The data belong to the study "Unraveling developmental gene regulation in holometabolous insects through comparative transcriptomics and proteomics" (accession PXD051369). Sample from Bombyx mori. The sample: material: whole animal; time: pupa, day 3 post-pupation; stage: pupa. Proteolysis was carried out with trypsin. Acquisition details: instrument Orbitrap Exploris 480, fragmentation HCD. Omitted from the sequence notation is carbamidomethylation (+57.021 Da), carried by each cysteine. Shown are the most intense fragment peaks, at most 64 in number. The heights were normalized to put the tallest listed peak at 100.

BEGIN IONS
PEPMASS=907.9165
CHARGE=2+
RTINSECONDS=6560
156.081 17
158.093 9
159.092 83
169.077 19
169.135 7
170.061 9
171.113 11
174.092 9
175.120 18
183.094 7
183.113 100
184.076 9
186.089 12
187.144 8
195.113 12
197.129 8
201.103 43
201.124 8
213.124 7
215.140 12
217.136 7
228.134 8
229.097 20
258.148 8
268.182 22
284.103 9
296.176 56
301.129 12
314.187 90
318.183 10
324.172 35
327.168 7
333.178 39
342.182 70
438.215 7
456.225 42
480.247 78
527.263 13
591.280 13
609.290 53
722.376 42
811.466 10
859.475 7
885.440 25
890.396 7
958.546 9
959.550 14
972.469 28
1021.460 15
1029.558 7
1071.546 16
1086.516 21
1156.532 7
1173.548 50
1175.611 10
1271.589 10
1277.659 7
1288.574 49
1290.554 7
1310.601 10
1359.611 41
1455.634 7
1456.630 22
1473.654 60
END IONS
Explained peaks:
mz,ion
158.09,int NA-CO
159.09,immonium W
186.09,int NA
258.15,y2-H2O
301.13,int WN
314.19,a2
324.17,b2-H2O
333.18,y3
342.18,b2
438.22,b3-H2O
456.23,b3
480.25,y4
527.26,b4
591.28,y5-H2O
609.29,y5
722.38,y6
885.44,y7
972.47,y8
1086.52,y9
1173.55,y10
1288.57,y11
1359.61,y12
1455.63,y13-H2O
1456.63,y13-NH3
1473.65,y13
Hits:
#1 (ac)-IWNADSNSYLEFGEK [uncertain]
Observed mass: 1813.818 Da